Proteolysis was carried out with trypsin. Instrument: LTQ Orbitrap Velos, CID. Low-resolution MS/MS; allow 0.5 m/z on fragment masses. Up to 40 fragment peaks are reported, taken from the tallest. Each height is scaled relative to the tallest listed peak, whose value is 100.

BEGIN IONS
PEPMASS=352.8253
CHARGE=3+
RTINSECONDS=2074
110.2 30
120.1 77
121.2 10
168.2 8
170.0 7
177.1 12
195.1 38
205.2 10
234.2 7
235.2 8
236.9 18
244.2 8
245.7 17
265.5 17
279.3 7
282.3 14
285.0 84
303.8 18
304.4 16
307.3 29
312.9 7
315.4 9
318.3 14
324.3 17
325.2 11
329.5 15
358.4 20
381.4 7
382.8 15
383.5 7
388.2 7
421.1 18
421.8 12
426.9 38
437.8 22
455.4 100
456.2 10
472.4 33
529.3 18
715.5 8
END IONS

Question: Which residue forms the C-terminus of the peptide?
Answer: Residue: arginine (R).

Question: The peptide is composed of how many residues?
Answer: It has 8 residues.

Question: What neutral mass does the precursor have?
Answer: 1055.454 Da [(m/z − 1.00728) × 3].

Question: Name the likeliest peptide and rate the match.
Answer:
- FGHWGHC[Carbamidomethyl]R, probability 99%

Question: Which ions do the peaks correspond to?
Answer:
455.4,y7++
285.0,y6+++
120.1,F immonium
426.9,y6++
472.4,y3+
110.2,H immonium
358.4,y5++
529.3,y4+
265.5,y4++
205.2,b2+
168.2,y2++
715.5,y5+

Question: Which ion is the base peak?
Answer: Peak m/z 455.4 -> y7++: the last 7 residues (GHWGHCR), charge 2+.

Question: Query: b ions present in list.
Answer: b2.

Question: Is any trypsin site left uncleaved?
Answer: None.

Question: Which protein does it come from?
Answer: Seminal plasma acrosin inhibitor A1 (P00999), residues 51 to 58 (not unique: other genes encoding it, 21).